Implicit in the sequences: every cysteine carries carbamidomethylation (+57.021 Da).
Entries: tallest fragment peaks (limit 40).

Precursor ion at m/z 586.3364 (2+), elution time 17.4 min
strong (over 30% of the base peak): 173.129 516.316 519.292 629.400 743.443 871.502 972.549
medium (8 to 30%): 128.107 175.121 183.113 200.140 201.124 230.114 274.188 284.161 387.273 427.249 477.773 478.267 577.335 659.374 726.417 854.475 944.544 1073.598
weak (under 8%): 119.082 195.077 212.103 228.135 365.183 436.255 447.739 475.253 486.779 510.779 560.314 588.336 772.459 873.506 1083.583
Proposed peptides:
1) QVATLAIAGAEK (very likely, 90%)
Modified residues: none
Chemical formula: C51H90N14O17
Theoretical neutral mass: 1170.6608 Da
Bonds covered: 6 of 11
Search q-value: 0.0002
Species: Vibrio cholerae
Order not shown by the fragments: Q1-V2, A8-K12
Fragment ions:
200.14,a2
228.14,b2
475.25,y5
577.34,prec-18^2
588.34,y6
659.37,y7
772.46,y8
873.51,y9
944.54,y10

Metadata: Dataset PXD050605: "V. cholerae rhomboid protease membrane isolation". Origin (species): Vibrio cholerae O1 biovar El Tor str. N16961. Sample conditions: strain: N16961; material: membrane fraction; fraction: gel band 10. The proteins had been digested by trypsin. Instrument of acquisition: Orbitrap Fusion Lumos.